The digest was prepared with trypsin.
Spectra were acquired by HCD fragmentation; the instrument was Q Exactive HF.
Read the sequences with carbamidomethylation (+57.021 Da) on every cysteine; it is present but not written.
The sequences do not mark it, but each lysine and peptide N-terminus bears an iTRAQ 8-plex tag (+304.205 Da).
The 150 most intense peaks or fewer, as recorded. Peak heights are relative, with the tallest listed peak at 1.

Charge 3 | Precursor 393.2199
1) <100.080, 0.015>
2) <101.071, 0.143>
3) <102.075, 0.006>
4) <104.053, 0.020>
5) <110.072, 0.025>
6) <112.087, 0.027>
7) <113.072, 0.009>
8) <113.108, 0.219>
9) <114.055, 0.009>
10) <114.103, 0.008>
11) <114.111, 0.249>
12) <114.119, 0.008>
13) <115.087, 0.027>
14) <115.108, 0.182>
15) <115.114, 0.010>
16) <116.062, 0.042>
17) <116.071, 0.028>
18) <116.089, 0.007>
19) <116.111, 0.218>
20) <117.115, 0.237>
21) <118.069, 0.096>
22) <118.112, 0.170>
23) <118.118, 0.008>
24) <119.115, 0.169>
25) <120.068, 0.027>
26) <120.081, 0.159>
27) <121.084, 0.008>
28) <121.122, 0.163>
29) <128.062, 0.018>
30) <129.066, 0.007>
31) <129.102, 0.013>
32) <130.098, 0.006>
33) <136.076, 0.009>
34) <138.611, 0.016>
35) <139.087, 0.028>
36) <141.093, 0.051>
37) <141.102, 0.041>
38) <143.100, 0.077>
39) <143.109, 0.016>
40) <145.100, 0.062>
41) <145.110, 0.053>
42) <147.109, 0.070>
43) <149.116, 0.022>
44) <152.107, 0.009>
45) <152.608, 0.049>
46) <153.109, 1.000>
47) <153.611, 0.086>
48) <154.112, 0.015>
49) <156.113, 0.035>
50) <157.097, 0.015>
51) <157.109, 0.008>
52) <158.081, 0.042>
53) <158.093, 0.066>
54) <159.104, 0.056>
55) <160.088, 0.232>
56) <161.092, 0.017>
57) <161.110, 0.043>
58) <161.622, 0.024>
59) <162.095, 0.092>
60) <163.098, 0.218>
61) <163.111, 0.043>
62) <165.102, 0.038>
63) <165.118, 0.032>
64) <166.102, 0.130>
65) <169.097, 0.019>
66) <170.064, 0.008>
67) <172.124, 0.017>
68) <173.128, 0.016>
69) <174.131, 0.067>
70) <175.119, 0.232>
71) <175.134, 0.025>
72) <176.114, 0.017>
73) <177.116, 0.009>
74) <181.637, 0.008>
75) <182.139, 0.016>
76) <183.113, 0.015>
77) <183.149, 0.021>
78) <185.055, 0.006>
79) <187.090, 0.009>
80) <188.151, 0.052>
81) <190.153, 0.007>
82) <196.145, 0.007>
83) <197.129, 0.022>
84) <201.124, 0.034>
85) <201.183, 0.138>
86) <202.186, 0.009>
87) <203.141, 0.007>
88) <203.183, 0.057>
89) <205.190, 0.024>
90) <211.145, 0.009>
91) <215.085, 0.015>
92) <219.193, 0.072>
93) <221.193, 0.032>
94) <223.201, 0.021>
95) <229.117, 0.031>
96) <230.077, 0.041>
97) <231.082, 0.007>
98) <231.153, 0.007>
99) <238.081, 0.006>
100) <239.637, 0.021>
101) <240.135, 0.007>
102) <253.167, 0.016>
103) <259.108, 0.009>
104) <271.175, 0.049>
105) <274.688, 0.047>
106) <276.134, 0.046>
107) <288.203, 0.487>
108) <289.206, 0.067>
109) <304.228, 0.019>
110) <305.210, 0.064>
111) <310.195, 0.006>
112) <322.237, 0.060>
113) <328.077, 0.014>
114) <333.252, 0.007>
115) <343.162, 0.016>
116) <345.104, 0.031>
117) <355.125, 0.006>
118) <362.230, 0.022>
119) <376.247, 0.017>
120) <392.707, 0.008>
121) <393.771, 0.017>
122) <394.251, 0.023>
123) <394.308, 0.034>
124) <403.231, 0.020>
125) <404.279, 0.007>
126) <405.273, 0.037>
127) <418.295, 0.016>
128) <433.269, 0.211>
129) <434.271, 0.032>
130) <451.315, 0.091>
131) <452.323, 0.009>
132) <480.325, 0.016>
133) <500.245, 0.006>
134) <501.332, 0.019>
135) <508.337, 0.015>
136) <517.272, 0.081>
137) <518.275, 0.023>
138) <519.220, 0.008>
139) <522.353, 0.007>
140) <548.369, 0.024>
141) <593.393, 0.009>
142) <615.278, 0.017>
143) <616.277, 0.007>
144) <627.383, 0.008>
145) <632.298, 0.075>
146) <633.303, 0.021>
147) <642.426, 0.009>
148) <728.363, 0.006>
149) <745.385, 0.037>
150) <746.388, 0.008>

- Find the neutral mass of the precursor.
  Result 1176.638 Da; calc: (m/z − 1.00728) × 3.

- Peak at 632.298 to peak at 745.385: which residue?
  The gap comes to 113.087. The residue that fits is leucine or isoleucine (L/I), residue mass 113.084.

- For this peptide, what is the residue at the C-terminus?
  R = arginine.

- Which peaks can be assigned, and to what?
  - y1 +R, 175.119
- y2 +L, 288.203
- y3 +D, 403.231
- y4 +N, 517.272
- y5 +D, 632.298
- y6 +L, 745.385
- b1 +Q, 433.269
- y1-H2O, 157.109
- y1-NH3, 158.093
- y2-NH3, 271.175
- y4-NH3, 500.245
- y5-NH3, 615.278
- y6-NH3, 728.363
- a1, 405.273
- internal LDN, 343.162
- internal DND, 345.104
- imm Q, 101.071
- imm R-NH3, 112.087
- reporter ion, 113.108
- reporter ion, 114.103
- reporter ion, 114.111
- reporter ion, 114.119
- reporter ion, 115.108
- reporter ion, 115.114
- reporter ion, 116.111
- reporter ion, 117.115
- reporter ion, 118.112
- reporter ion, 118.118
- reporter ion, 119.115
- reporter ion, 121.122
- imm Q 13C, 102.075
- y2 13C, 289.206
- b1 13C, 434.271
- y4 13C, 518.275
- y5-NH3 13C, 616.277
- y5 13C, 633.303
- y6 13C, 746.388

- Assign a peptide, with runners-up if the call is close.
  * QLDNDLR (0.99)

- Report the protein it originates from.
  Gas vesicle protein C (gvpC, B0JPL0), residues 94 to 100.

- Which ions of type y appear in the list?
  y1, y2, y3, y4, y5 and y6.